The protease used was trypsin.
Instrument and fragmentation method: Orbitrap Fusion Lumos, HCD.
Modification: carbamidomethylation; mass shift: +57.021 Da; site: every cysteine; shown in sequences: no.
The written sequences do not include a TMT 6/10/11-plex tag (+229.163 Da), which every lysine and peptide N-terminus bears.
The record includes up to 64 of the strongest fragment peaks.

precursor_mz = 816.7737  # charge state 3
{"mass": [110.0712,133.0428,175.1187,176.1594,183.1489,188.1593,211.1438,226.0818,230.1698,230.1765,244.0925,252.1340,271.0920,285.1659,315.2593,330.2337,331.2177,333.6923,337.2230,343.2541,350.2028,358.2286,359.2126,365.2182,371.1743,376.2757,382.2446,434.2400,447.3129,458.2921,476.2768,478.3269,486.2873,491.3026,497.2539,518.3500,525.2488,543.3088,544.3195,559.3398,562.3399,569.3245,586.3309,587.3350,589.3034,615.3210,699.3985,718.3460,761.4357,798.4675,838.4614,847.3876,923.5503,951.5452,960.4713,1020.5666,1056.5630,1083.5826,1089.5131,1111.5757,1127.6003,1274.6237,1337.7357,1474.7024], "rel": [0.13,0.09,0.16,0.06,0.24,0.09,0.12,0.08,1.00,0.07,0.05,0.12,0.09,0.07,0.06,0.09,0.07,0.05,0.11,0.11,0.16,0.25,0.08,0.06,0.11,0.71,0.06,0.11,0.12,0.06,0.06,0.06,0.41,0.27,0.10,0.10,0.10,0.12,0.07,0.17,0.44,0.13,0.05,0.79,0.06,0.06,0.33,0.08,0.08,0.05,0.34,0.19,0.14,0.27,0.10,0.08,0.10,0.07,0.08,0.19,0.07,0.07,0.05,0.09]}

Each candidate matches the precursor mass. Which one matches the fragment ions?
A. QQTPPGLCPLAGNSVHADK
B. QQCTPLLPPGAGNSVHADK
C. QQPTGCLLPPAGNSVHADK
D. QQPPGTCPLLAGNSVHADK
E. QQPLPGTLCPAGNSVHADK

Best fit: A
Matched b and y fragment ions: 15 for A, 10 for B, 10 for C, 11 for D and 11 for E.

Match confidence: near certain, 99%
Fragment assignments:
  110.0712 imm(H)
  133.0428 imm(C(cam))
  183.1489 int(PL-CO)
  211.1438 int(PL)
  230.1698 whole tag
  252.1340 int(PPG)
  330.2337 a1+
  350.2028 y4++
  358.2286 b1+
  365.2182 int(PPGL)
  371.1743 int(LCP)
  376.2757 y1+
  458.2921 a2+
  486.2873 b2+
  491.3026 y2+
  525.2488 int(PPGLC)
  559.3398 a3+
  562.3399 y3+
  569.3245 b3-H2O+
  587.3350 b3+
  699.3985 y4+
  798.4675 y5+
  838.4614 b6+
  923.5503 a7+
  951.5452 b7+
  1056.5630 y8+
  1083.5826 a8+
  1111.5757 b8+
  1127.6003 y9+
  1337.7357 y11+
Apparently also in the isolation window: ETEEELEQLQR (2+, m/z 816.92): y1+ 175.1187, y4+ 544.3195, b3+ 589.3034, b4+ 718.3460, b5+ 847.3876, b6+ 960.4713, b7+ 1089.5131, y10+ 1274.6237